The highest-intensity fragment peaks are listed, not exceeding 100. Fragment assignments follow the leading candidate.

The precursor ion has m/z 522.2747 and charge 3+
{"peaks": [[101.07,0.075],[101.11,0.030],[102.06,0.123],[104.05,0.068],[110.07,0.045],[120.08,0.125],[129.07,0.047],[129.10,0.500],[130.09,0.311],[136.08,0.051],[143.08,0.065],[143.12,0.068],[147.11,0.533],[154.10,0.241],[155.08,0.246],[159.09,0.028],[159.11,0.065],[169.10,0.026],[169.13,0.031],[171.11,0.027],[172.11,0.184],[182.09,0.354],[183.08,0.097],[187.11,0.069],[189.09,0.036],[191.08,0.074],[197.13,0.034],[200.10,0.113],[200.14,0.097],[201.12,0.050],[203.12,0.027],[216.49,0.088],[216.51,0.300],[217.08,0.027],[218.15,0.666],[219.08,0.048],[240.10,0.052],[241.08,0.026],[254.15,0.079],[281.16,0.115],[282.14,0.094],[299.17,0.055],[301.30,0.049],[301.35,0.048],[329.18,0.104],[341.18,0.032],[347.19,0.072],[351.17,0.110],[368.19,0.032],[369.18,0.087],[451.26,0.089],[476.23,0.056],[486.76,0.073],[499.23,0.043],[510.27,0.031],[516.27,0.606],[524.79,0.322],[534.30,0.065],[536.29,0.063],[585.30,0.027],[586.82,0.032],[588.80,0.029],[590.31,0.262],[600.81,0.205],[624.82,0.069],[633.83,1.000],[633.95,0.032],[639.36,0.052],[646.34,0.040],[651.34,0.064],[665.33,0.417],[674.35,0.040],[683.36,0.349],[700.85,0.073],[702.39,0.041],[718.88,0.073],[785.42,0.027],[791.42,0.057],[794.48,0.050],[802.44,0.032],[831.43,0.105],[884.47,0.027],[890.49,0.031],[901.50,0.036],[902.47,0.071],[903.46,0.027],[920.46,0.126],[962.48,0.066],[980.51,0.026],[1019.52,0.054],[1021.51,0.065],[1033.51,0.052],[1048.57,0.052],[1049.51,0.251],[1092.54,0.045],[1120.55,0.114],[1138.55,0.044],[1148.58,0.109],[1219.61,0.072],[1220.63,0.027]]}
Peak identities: {"a1": 101.07, "K immonium": 101.11, "E immonium": 102.06, "M immonium": 104.05, "F immonium": 120.08, "y1-H2O": 129.10, "y1-NH3": 130.09, "internal AV-CO": 143.12, "y1": 147.11, "internal VS-CO": 159.11, "internal VS-H2O": 169.10, "internal AV": 171.11, "a2": 172.11, "b2-H2O": 182.09, "b2-NH3": 183.08, "internal VS": 187.11, "internal SM-CO": 191.08, "b2": 200.10, "y2-H2O": 200.14, "y2-NH3": 201.12, "y2": 218.15, "internal SM": 219.08, "b3-H2O": 281.16, "b3-NH3": 282.14, "b3": 299.17, "y3-H2O": 329.18, "y3": 347.19, "b4-H2O": 368.19, "b4-NH3": 369.18, "y8^2": 451.26, "y4": 476.23, "b9-H2O^2": 486.76, "b5-H2O": 499.23, "p-H2O^3": 516.27, "y9^2": 524.79, "b10-H2O^2": 536.29, "y10^2": 590.31, "b11-H2O^2": 600.81, "y11-H2O^2": 624.82, "y11^2": 633.83, "y6": 646.34, "b12-H2O^2": 665.33, "y12^2": 683.36, "b13-H2O^2": 700.85, "y13^2": 718.88, "y7-NH3": 785.42, "y7": 802.44, "y8-NH3": 884.47, "y8": 901.50, "y9": 1048.57}
Candidates:
1. QAVSMFVRAVEEAK, 99%
Mass error: -3.6 ppm | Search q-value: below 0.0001 | Protein: Alpha-aminoadipic semialdehyde dehydrogenase (Aldh7a1, Q9DBF1) | Position in protein: 376-389 | Organism: Mus musculus | Observed mass: 1563.802 Da | Residues whose order the peaks leave open: A9-V10

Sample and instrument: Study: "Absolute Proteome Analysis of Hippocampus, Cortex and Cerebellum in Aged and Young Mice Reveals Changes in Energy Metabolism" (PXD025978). Taxonomy: Mus musculus. Experimental condition: strain: C57BL/10J; extract: SDS lysate, MED FASP LysC and trypsin digest. Protease: trypsin. Acquired on Q Exactive HF with HCD.